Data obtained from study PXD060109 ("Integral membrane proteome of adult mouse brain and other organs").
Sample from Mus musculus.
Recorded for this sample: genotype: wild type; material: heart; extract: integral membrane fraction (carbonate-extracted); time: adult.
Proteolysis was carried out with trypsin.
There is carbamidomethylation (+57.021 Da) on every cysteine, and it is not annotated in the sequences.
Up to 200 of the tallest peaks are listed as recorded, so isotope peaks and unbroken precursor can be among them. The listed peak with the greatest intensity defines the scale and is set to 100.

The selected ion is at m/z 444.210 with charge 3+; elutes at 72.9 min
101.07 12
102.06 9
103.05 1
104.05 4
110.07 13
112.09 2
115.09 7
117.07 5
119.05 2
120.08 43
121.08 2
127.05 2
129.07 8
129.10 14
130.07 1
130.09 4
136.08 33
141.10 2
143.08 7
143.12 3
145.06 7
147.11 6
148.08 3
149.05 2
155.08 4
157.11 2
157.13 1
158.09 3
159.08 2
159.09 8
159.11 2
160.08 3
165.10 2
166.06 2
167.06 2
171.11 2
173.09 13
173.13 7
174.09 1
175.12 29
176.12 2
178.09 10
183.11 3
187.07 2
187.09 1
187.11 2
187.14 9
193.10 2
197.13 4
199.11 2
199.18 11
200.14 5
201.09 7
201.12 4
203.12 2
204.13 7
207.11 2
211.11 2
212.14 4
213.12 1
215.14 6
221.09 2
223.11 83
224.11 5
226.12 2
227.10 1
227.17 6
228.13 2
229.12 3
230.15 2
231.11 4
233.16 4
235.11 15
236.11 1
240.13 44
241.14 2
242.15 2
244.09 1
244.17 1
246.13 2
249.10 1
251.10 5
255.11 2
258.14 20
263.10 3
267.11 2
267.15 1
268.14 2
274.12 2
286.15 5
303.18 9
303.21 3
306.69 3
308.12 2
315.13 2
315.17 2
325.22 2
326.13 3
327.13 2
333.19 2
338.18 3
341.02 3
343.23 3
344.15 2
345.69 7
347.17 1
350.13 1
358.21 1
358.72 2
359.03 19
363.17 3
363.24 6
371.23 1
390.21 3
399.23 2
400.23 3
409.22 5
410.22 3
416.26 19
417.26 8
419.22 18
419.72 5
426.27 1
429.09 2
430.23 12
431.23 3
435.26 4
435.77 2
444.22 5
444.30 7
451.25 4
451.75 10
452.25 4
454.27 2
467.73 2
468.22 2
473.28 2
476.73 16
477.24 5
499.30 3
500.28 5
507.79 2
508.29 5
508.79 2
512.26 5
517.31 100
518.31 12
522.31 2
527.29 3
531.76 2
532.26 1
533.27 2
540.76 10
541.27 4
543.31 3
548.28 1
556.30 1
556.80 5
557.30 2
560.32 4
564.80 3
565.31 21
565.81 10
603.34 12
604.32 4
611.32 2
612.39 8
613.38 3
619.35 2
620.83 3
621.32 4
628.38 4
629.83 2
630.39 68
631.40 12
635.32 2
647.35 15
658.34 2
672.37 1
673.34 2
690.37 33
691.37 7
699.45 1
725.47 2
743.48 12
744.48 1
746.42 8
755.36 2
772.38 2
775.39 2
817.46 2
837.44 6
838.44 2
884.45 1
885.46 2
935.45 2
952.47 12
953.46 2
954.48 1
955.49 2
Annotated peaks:
m/z 175.12: y1 +R
m/z 303.21: y2 +K
m/z 417.26: y3 +N
m/z 603.34: y4 +W
m/z 690.37: y5 +S
m/z 345.69: y5(2+)
m/z 837.44: y6 +F
m/z 419.22: y6(2+)
m/z 952.47: y7 +N[Deamidated]
m/z 476.73: y7(2+)
m/z 512.26: y8(2+) +A
m/z 540.76: y9(2+) +G
m/z 251.10: b2 +SY
m/z 308.12: b3 +G
m/z 157.11: y1-18
m/z 158.09: y1-17
m/z 400.23: y3-17
m/z 673.34: y5-17
m/z 467.73: y7-18(2+)
m/z 468.22: y7-17(2+)
m/z 531.76: y9-18(2+)
m/z 223.11: a2
m/z 244.09: GAN[Deamidated] internal
m/z 350.13: N[Deamidated]FS internal
m/z 112.09: imm. R-17
m/z 120.08: imm. F
m/z 136.08: imm. Y
m/z 159.09: imm. W
m/z 121.08: imm. F 13C
m/z 176.12: y1 13C
m/z 224.11: a2 13C
m/z 419.72: y6(2+) 13C
m/z 477.24: y7(2+) 13C
m/z 532.26: y9-18(2+) 13C
m/z 541.27: y9(2+) 13C
m/z 691.37: y5 13C
m/z 838.44: y6 13C
m/z 953.46: y7 13C
Interpretation: SYGAN[Deamidated]FSWNKR
How sure: very high, 99%
Runners-up: none in contention
Matched intensity: 31%; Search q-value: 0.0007; Source protein: NADH dehydrogenase [ubiquinone] iron-sulfur protein 4, mitochondrial (Ndufs4, Q9CXZ1); Location: 159-169